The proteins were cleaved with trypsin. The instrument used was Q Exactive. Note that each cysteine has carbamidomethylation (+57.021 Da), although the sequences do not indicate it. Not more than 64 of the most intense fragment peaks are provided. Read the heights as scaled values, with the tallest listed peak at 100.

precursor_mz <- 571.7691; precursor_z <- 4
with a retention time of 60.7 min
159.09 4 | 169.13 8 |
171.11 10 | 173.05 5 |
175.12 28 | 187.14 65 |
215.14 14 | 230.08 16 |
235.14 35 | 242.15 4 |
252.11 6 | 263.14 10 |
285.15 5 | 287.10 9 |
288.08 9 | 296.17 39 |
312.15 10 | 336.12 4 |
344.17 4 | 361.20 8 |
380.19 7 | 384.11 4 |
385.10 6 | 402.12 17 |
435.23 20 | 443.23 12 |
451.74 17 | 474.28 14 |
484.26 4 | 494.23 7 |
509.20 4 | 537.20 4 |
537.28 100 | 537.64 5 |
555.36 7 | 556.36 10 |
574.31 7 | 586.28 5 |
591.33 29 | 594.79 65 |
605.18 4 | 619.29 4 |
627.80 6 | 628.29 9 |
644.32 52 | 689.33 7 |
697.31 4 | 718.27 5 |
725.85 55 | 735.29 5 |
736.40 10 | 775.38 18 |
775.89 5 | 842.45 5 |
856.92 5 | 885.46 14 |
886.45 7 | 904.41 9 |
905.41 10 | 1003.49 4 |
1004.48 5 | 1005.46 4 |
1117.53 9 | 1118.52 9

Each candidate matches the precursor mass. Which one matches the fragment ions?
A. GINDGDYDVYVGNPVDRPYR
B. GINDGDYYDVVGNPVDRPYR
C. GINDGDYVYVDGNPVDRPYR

GINDGDYVYVDGNPVDRPYR, labeled C.

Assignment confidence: 0.99
Peak labels:
* 171.11 = b2
* 173.05 = int(DG)
* 175.12 = y1
* 230.08 = int(ND)
* 235.14 = int(YV-CO)
* 263.14 = int(YV)
* 285.15 = b3
* 287.10 = int(NDG)
* 288.08 = int(DGD)
* 296.17 = y4 2+
* 312.15 = int(PVD)
* 336.12 = int(GDY)
* 402.12 = int(NDGD)
* 435.23 = y3
* 443.23 = y7-NH3 2+
* 451.74 = y7 2+
* 537.28 = y9 2+
* 574.31 = y4-NH3
* 586.28 = y10-NH3 2+
* 591.33 = y4
* 594.79 = y10 2+
* 644.32 = y11 2+
* 689.33 = y5-NH3
* 725.85 = y12 2+
* 735.29 = b7
* 856.92 = y14 2+
* 885.46 = y7-NH3